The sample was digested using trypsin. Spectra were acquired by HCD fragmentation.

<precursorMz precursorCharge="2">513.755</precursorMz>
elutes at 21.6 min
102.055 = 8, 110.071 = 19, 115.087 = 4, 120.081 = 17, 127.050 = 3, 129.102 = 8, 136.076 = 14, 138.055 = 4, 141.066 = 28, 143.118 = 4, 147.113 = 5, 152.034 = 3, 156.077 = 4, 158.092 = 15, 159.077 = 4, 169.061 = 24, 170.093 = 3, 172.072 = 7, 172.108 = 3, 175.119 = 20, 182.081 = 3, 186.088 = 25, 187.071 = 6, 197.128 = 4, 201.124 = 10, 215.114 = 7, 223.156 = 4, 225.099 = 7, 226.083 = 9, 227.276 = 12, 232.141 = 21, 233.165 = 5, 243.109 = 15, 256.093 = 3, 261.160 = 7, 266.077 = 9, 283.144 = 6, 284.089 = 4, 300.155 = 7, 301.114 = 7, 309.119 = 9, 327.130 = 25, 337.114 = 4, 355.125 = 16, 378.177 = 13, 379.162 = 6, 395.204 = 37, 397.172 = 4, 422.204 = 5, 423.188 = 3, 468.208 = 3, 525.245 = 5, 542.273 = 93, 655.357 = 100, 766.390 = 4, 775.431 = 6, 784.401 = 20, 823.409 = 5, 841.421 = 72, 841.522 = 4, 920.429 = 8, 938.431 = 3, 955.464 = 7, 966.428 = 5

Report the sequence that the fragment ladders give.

Precursor m/z 513.755, charge 2+, neutral mass 1025.495 Da.

Starting from water plus a proton (19.018), the y series reads from the C-terminus:
y1 175.119: +156.101 = R
y2 232.141: +57.022 = G
y3 395.204: +163.063 = Y
y4 542.273: +147.069 = F
y5 655.357: +113.084 = L/I
y6 784.401: +129.044 = E
y7 841.421: +57.020 = G
y8 955.464: +114.043 = N
Subtract the last y ion from the whole peptide (MH+): 71.04 = A

Reading from the N-terminal end, the b series starts at a proton (1.007):
b2 186.088: +185.081 = maybe A + N, or G + Q; order not shown
b3 243.109: +57.021 = G

Assigned peptide ANGELFYGR, theoretical mass 1025.493 Da. The masses do not tell L from I, so that choice is not read from the ladders.

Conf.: firm
Labelled peaks: 175.119: y1, 232.141: y2, 395.204: y3, 542.273: y4, 655.357: y5, 784.401: y6, 841.421: y7, 955.464: y8, 186.088: b2, 243.109: b3, 378.177: y3-NH3, 525.245: y4-NH3, 766.390: y6-H2O, 823.409: y7-H2O, 938.431: y8-NH3, 169.061: b2-NH3, 225.099: b3-H2O, 226.083: b3-NH3, 355.125: b4-NH3, 468.208: b5-NH3, 158.092: a2, 215.114: a3, 159.077: internal GE-CO, 172.072: internal NG, 187.071: internal GE, 233.165: internal LF-CO, 261.160: internal LF, 300.155: internal GEL, 301.114: internal NGE, 102.055: imm(E), 120.081: imm(F), 136.076: imm(Y)